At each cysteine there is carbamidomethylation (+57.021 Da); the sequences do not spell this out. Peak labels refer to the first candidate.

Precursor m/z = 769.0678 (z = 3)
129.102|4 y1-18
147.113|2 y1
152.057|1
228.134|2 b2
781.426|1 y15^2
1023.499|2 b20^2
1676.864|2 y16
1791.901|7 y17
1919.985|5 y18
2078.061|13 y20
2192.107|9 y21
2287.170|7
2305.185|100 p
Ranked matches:
1. INSAKDDAAGQAIANRFTSNIK (fairly high, 90%)
Modifications: none; Formula: C97H161N31O34; Bond coverage: 8 of 21; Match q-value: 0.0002

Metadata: Sample species: Escherichia coli. Sample conditions: strain: chi1488 (minicell-producing); material: minicells (cell poles); extract: anti-GFP pull-down of MS2-GFP-bound RNA, on-bead tryptic digest. The proteins underwent trypsin digestion. The instrument used was Q Exactive Plus. Fragments with a clear isotope pattern were recalculated as singly charged ions.